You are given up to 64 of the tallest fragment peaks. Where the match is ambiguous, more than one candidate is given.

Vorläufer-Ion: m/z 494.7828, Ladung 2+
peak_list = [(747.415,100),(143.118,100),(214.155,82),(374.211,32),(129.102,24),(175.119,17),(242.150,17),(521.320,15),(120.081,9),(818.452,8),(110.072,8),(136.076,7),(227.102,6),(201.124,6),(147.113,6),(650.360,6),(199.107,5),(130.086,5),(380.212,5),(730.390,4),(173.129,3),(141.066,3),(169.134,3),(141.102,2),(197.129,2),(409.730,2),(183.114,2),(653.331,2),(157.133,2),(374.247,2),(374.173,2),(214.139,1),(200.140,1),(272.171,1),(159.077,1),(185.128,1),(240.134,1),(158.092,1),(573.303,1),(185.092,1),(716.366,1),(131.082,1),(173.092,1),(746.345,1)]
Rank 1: (cam)-LAPEFAKR
Reliability: 0.85
Alternatives: none close
PTMs: carbamidomethylation on the N-terminus
Error: +0.9 ppm
Matched intensity: 82%
Bonds covered: 6 of 7
Annotated peaks: 747.415 = y6; 143.118 = a1; 214.155 = a2; 374.211 = y6++; 175.119 = y1; 242.150 = b2; 521.320 = y4; 120.081 = imm. F; 818.452 = y7; 227.102 = internal PE; 650.360 = y5; 199.107 = internal PE-CO; 730.390 = y6-NH3; 409.730 = y7++; 374.247 = y3; 374.173 = internal PEF; 200.140 = internal AK; 158.092 = y1-NH3; 573.303 = internal PEFAK

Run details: Source organism: Homo sapiens. Conditions of this sample: strain: LN308 glioblastoma cell line; material: conditioned medium (secretome); medium: serum-free DMEM; extract: ethanol-precipitated proteins, tryptic digest. Enzyme used for proteolysis: trypsin. Tandem mass spectra were obtained on Q Exactive by means of HCD fragmentation.